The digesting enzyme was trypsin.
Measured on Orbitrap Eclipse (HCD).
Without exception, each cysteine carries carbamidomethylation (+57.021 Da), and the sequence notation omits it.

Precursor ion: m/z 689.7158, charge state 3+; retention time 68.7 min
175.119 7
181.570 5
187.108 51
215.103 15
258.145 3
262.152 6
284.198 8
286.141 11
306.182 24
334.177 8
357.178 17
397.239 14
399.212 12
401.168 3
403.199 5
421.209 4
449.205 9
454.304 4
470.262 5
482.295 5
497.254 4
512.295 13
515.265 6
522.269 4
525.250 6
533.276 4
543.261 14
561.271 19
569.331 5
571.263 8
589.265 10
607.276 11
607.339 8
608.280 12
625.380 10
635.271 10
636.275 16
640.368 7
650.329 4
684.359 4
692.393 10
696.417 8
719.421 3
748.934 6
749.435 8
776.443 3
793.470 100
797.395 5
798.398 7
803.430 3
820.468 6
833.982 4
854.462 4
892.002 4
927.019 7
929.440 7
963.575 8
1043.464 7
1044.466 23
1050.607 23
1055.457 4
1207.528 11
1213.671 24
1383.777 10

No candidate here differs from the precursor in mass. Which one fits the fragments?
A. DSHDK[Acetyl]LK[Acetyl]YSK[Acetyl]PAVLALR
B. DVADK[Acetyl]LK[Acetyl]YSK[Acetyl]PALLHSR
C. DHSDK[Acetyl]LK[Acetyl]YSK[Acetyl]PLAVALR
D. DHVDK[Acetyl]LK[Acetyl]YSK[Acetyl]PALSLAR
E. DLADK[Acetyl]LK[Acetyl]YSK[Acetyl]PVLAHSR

Candidate B. Per candidate, the matched b and y ions number 2 for A, 23 for B, 1 for C, 1 for D and 3 for E.

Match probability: 90%
Fragment ions:
m/z 175.12: y(1)
m/z 187.11: a(2)
m/z 215.10: b(2)
m/z 258.15: a(3)
m/z 262.15: y(2)
m/z 284.20: int(K[Acetyl]L)
m/z 286.14: b(3)
m/z 306.18: int(K[Acetyl]Y-CO)
m/z 334.18: int(K[Acetyl]Y)
m/z 357.18: int(ADK[Acetyl])
m/z 397.24: y(7)^2
m/z 399.21: y(3)
m/z 401.17: b(4)
m/z 403.20: int(K[Acetyl]YS-H2O)
m/z 421.21: int(K[Acetyl]YS)
m/z 454.30: int(K[Acetyl]LK[Acetyl])
m/z 470.26: int(ADK[Acetyl]L)
m/z 482.30: y(8)^2
m/z 512.30: y(4)
m/z 569.33: int(DK[Acetyl]LK[Acetyl])
m/z 607.34: y(10)^2
m/z 625.38: y(5)
m/z 684.36: b(6)
m/z 692.39: y(11)^2
m/z 696.42: y(6)
m/z 748.93: y(12)^2
m/z 749.44: y(12)^2 13C
m/z 776.44: y(7)-NH3
m/z 793.47: y(7)
m/z 833.98: y(13)^2
m/z 854.46: b(7)
m/z 927.02: y(15)^2
m/z 963.58: y(8)
m/z 1050.61: y(9)
m/z 1213.67: y(10)
m/z 1383.78: y(11)